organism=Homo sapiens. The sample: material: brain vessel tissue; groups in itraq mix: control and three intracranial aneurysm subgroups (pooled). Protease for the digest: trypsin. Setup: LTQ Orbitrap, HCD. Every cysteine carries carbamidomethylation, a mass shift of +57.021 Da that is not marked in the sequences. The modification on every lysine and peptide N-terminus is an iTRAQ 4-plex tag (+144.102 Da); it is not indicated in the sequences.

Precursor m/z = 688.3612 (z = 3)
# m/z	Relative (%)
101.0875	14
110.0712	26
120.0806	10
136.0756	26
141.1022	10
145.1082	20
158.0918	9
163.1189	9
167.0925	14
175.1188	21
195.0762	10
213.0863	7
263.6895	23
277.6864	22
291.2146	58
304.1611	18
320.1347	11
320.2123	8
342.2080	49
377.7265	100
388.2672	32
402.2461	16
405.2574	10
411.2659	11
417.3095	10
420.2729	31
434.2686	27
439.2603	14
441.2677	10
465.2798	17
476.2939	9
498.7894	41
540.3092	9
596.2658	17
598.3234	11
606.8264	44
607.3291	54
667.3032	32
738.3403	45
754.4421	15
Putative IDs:
  KHEAIETDIAAYEER: 99%
Mods: only the fixed ones
Formula: C84[13C]6H143N23[15N]2O30
Monoisotopic mass: 2062.0575 Da
Matched intensity: 63%
Cleavages seen: 12 of 14
Protein match: Spectrin beta chain, non-erythrocytic 1 (SPTBN1, Q01082)
Organism: Homo sapiens
Neutral mass: 2062.062 Da
Residues whose order the peaks leave open: T7-D8, Y12-E13
Ion assignments: y_1 (175.1188), y_2 (304.1611), y_4 (596.2658), y_5 (667.3032), y_6 (738.3403), b_1 (417.3095), b_2²⁺ (277.6864), b_3²⁺ (342.2080), b_4 (754.4421), b_4²⁺ (377.7265), b_5²⁺ (434.2686), b_6²⁺ (498.7894), b_8²⁺ (606.8264), y_1-NH3 (158.0918), b_7-H2O²⁺ (540.3092), imm(H) (110.0712), imm(Y) (136.0756), whole tag (145.1082), b_8²⁺ 13C (607.3291)